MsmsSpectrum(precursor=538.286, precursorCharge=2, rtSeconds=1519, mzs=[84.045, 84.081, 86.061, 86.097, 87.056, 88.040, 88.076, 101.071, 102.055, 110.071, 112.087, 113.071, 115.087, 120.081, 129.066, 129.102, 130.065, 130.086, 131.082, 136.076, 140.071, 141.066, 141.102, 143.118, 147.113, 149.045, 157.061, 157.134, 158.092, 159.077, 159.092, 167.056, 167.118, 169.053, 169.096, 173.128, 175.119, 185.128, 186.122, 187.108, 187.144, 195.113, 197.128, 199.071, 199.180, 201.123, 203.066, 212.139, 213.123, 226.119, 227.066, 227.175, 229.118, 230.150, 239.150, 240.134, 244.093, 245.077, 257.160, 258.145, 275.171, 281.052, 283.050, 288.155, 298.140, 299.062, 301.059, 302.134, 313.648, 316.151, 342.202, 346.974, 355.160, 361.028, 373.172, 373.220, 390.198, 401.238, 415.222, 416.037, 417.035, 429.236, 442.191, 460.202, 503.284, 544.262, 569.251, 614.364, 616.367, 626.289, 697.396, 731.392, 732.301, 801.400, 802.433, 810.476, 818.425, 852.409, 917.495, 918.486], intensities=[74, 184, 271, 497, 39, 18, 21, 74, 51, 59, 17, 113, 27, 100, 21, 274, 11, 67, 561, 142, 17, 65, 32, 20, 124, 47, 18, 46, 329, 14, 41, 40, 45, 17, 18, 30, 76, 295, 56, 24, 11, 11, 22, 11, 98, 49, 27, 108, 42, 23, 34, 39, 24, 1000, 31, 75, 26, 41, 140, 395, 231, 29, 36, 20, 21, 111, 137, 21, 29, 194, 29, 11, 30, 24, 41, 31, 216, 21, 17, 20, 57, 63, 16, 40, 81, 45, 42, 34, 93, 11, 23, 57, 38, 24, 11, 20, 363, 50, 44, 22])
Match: [Carbamidomethyl]-TVSDLIDQK
P(correct): 85%
Alternatives: something unlisted, 15%
Chemical formula: C45H78N12O18
Theoretical neutral mass: 1074.5557 Da
Matched intensity: 62%
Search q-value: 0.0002
Protein: Eukaryotic translation initiation factor 3 subunit L (EIF3L, Q9Y262)
Species: Homo sapiens
Peaks accounted for: 84.045 (immonium Q-NH3); 84.081 (immonium K-NH3); 86.097 (immonium L/I); 88.040 (immonium D); 101.071 (immonium Q); 129.102 (y1-H2O); 130.086 (y1-NH3); 131.082 (a1); 147.113 (y1); 159.077 (b1); 169.096 (int VS-H2O); 187.108 (int VS); 199.180 (int LI-CO); 201.123 (int DL-CO); 203.066 (int SD); 227.175 (int LI); 229.118 (int DL); 230.150 (a2); 240.134 (b2-H2O); 244.093 (int DQ); 257.160 (y2-H2O); 258.145 (b2); 275.171 (y2); 298.140 (int SDL-H2O); 302.134 (int VSD); 316.151 (int SDL); 342.202 (int DLI); 373.172 (y3-NH3); 390.198 (y3); 415.222 (int VSDL); 429.236 (int SDLI); 442.191 (b4-H2O); 460.202 (b4); 503.284 (y4); 616.367 (y5); 731.392 (y6); 801.400 (b7); 818.425 (y7); 917.495 (y8)

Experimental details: Sample origin: Homo sapiens. Sample details: strain: HEK293T; material: cells; treatment: paclitaxel (mitotic arrest); time: mitosis; medium: DMEM with 10% fetal bovine serum; extract: anti-FLAG immunoprecipitation, in-gel digest. Digest: trypsin. MS/MS on Q Exactive HF, fragmentation by HCD.